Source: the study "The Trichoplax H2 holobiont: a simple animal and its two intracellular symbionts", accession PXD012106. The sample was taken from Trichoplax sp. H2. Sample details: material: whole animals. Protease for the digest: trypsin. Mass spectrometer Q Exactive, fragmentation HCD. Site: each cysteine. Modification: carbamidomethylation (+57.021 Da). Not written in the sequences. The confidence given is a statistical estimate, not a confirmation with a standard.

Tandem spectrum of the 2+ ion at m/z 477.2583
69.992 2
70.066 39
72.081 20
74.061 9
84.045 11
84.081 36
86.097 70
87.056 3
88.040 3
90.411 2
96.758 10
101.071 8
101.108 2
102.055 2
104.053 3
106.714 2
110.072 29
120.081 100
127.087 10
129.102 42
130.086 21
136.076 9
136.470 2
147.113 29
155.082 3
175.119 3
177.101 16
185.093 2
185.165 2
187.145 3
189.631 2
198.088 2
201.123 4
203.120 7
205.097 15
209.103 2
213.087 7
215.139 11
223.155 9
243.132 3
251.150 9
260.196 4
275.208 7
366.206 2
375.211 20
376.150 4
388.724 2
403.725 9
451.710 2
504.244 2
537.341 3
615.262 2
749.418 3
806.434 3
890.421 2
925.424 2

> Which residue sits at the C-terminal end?
K (lysine).

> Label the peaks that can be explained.
y1 +K	147.113
y2 +K	275.208
y4 +YV	537.341
y6 +PD	749.418
y6++	375.211
y7 +G	806.434
y7++	403.725
b2 +FG	205.097
y1-H2O	129.102
y1-NH3	130.086
y6-H2O++	366.206
a2	177.101
internal GP-CO	127.087
internal GP	155.082
internal PD-CO	185.093
internal PD	213.087
internal PDY	376.150
immonium P	70.066
immonium V	72.081
immonium K-NH3	84.081
immonium D	88.040
immonium K	101.108
immonium F	120.081
immonium Y	136.076

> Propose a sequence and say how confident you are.
1. FGPDYVKK (95%)